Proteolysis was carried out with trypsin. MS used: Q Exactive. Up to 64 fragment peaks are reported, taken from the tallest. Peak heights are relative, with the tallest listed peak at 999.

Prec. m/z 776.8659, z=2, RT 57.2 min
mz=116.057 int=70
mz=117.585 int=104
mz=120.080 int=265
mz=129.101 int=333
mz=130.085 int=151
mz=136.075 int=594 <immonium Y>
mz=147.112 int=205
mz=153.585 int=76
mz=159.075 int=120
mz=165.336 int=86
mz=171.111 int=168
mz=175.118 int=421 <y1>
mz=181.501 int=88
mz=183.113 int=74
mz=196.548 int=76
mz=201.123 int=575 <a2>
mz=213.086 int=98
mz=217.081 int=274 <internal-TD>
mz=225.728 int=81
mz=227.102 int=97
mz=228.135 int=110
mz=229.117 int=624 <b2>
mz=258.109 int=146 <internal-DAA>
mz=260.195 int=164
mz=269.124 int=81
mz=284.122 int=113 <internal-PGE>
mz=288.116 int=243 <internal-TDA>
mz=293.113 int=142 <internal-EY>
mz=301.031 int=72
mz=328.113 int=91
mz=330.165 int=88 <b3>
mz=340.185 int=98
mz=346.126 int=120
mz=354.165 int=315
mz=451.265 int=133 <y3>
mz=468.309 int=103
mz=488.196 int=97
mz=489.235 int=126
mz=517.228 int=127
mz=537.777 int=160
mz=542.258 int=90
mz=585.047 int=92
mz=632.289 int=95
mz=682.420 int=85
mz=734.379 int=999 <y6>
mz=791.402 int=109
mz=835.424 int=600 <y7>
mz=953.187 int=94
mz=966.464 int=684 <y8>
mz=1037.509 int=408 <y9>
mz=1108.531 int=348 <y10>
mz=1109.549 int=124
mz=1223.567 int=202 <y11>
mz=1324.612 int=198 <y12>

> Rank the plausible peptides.
VETDAAMTPGEYLR [very strong, 99%]

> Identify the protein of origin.
PilZ domain-containing protein (NITMOv2_3916, A0A0K2GI58), residues 57 to 70.

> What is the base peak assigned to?
That peak, m/z 734.379, is y6: the last 6 residues (PGEYLR), charge 1+.

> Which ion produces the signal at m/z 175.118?
m/z 175.118 represents y1, namely the last residue (R), charge 1+.

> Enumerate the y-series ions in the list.
y1, y3, y6, y7, y8, y9, y10, y11 and y12.